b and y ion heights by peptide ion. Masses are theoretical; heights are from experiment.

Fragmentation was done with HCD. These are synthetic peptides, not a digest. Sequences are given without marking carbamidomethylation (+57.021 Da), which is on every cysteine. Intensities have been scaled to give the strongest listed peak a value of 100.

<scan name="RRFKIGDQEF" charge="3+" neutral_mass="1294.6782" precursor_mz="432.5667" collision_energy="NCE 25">
<m_z>166.086 294.690 295.129 313.210 351.232 379.743 423.187 437.256 501.286 565.807</m_z>
<I>39 1 1 1 1 1 1 42 50 100</I>
<ann>"y1" "b4(2+)" "y2" "b2" "b5(2+)" "b6(2+)" "y3" "b7(2+)" "b8(2+)" "b9(2+)"</ann>
</scan>

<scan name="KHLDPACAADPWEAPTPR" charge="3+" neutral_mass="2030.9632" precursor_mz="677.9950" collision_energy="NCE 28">
<m_z>175.119 235.640 379.245 411.700 428.719 447.219 470.272 477.246 482.737 494.272 534.759 540.251 541.309 588.777 662.362 670.352 681.817 685.812 746.338 781.856 822.393 856.431 893.430 953.484 964.467 1068.511 1079.494 1139.548</m_z>
<I>12 4 9 16 5 28 61 100 17 22 13 35 54 7 11 63 9 6 18 11 8 25 14 72 16 15 57 10</I>
<ann>"y1" "y4(2+)" "b3" "b7(2+)" "y7(2+)" "b8(2+)" "y4" "y8(2+)" "b9(2+)" "b4" "y9(2+)" "b10(2+)" "y5" "b11(2+)" "b6" "y6" "b12(2+)" "y12(2+)" "b13(2+)" "b14(2+)" "b7" "y7" "b8" "y8" "b9" "y9" "b10" "y10"</ann>
</scan>

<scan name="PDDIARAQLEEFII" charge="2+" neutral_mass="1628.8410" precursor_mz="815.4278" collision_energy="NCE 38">
<m_z>132.102 213.087 245.186 328.114 434.220 441.198 490.762 512.235 555.283 619.804 668.336 739.373 867.432 980.516 1109.559 1189.658 1238.601 1385.670</m_z>
<I>6 24 22 48 54 9 23 5 44 26 19 11 46 25 51 4 100 28</I>
<ann>"y1" "b2" "y2" "b3" "b8(2+)" "b4" "b9(2+)" "b5" "b10(2+)" "b11(2+)" "b6" "b7" "b8" "b9" "b10" "y10" "b11" "b12"</ann>
</scan>

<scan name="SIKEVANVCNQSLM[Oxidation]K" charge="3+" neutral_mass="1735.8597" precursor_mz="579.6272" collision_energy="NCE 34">
<m_z>147.113 201.123 294.148 329.218 371.708 407.232 421.243 448.702 458.261 494.264 555.258 557.329 622.309 622.323 628.366 736.366 742.409 768.879 841.478 896.396 995.465</m_z>
<I>52 36 92 9 15 37 6 17 43 82 5 62 24 24 63 100 82 7 27 92 8</I>
<ann>"y1" "b2" "y2" "b3" "b7(2+)" "y3" "b8(2+)" "y7(2+)" "b4" "y4" "y9(2+)" "b5" "b11(2+)" "y5" "b6" "y6" "b7" "y13(2+)" "b8" "y7" "y8"</ann>
</scan>

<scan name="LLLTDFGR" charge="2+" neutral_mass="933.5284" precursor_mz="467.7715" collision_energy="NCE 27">
<m_z>175.119 227.175 232.140 247.622 298.145 340.259 354.687 379.209 411.229 441.307 494.236 556.334 595.283 708.367 821.452</m_z>
<I>1 48 1 1 1 3 3 18 1 1 13 1 45 100 11</I>
<ann>"y1" "b2" "y2" "y4(2+)" "y5(2+)" "b3" "y6(2+)" "y3" "y7(2+)" "b4" "y4" "b5" "y5" "y6" "y7"</ann>
</scan>

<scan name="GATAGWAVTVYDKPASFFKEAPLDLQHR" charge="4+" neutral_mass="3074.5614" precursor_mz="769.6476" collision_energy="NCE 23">
<m_z>129.066 175.119 230.114 301.151 358.172 439.746 440.236 475.264 539.786 544.251 553.320 585.977 603.833 615.289 628.676 667.018 668.347 677.367 714.357 721.372 733.369 750.902 754.395 781.432 788.078 794.418 821.101 829.936 841.757 844.780 878.462 878.484 906.806 914.473 925.813 935.462 942.510 949.492 983.175 1000.023 1078.564 1081.555 1131.089 1181.613 1206.659 1231.147 1262.131 1266.666</m_z>
<I>6 3 28 8 7 5 1 2 1 6 7 2 4 3 3 1 4 1 2 7 27 2 9 1 16 2 24 1 9 53 35 35 33 3 100 1 6 41 16 4 5 10 3 7 1 2 1 2</I>
<ann>"b2" "y1" "b3" "b4" "b5" "y7(2+)" "y3" "y8(2+)" "y9(2+)" "b6" "y4" "y15(3+)" "y10(2+)" "b7" "y16(3+)" "y17(3+)" "y5" "y11(2+)" "b8" "y18(3+)" "b21(3+)" "y12(2+)" "y19(3+)" "y6" "y20(3+)" "y13(2+)" "y21(3+)" "y14(2+)" "b24(3+)" "y22(3+)" "y15(2+)" "y7" "y23(3+)" "b10" "y24(3+)" "b18(2+)" "y16(2+)" "y25(3+)" "y26(3+)" "y17(2+)" "y9" "y18(2+)" "y19(2+)" "y20(2+)" "y10" "y21(2+)" "b24(2+)" "y22(2+)"</ann>
</scan>

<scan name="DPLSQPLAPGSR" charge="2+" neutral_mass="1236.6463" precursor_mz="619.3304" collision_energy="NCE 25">
<m_z>175.119 213.087 262.151 319.172 326.171 349.203 413.203 416.225 456.749 487.262 513.291 541.262 561.817 600.346 638.314 697.399 751.398 822.436 825.458 912.490 919.488 1025.574</m_z>
<I>1 7 1 1 23 2 18 29 1 8 2 28 5 3 1 100 3 11 19 23 1 3</I>
<ann>"y1" "b2" "y2" "y3" "b3" "y7(2+)" "b4" "y4" "y9(2+)" "y5" "y10(2+)" "b5" "y11(2+)" "y6" "b6" "y7" "b7" "b8" "y8" "y9" "b9" "y10"</ann>
</scan>

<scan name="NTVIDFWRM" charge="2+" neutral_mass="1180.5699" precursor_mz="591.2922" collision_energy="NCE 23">
<m_z>150.058 216.098 306.159 315.166 428.250 434.213 483.747 492.239 516.767 534.271 543.277 639.307 690.346 754.334 867.418 876.425 966.487 1032.526 1067.534</m_z>
<I>1 37 5 30 9 1 3 8 6 4 3 12 2 49 100 1 56 1 1</I>
<ann>"y1" "b2" "y2" "b3" "b4" "y6(2+)" "y7(2+)" "y3" "b8(2+)" "y8(2+)" "b5" "y4" "b6" "y5" "y6" "b7" "y7" "b8" "y8"</ann>
</scan>